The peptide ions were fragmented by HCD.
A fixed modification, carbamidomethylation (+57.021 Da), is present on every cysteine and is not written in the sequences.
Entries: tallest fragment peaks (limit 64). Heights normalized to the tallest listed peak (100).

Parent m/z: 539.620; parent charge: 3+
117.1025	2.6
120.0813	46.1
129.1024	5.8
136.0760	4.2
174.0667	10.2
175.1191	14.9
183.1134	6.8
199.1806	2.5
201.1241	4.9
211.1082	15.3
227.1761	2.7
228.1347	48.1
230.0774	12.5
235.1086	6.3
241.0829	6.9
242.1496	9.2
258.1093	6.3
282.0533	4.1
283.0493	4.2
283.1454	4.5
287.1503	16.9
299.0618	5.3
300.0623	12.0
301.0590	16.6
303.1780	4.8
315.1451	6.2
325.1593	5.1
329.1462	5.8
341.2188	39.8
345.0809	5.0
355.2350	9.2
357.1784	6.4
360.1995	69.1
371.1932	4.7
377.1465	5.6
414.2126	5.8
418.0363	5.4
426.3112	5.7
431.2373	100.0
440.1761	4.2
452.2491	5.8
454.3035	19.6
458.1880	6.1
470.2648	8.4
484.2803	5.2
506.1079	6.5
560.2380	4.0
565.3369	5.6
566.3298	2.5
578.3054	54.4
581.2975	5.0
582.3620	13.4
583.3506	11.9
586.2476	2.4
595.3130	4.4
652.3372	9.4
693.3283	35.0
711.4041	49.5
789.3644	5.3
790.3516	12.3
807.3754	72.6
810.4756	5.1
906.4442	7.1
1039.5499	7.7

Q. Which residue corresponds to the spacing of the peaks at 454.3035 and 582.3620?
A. The interval measures 128.0585 and matches glutamine (Q), residue mass 128.0586.

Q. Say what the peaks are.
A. {"175.12": "y1", "303.18": "y2", "360.20": "y3", "431.24": "y4", "578.31": "y5", "693.33": "y6", "807.38": "y7", "906.44": "y8", "228.13": "b2", "341.22": "b3", "454.30": "b4", "582.36": "b5", "711.40": "b6", "810.48": "b7", "1039.55": "b9", "414.21": "y4-NH3", "789.36": "y7-H2O", "790.35": "y7-NH3", "211.11": "b2-NH3", "565.34": "b5-NH3", "426.31": "a4", "199.18": "int(IL-CO)", "227.18": "int(IL)", "230.08": "int(ND)", "242.15": "int(QI)", "258.11": "int(QE)", "329.15": "int(VND)", "355.24": "int(QIL)", "357.18": "int(QEV)", "371.19": "int(LQE)", "377.15": "int(NDF)", "458.19": "int(EVND)", "470.26": "int(LQEV)", "484.28": "int(ILQE)", "120.08": "imm. F"}

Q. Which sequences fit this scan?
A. VQILQEVNDFAGQR (99%)

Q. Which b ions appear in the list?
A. b2, b3, b4, b5, b6, b7 and b9.

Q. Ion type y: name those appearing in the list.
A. y1, y2, y3, y4, y5, y6, y7 and y8.

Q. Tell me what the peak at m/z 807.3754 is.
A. The peak at m/z 807.3754 comes from y7, that is, the last 7 residues (NDFAGQR), charge 1+.

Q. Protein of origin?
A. Cdc42-interacting protein 4 (TRIP10, Q15642), residues 74 to 87.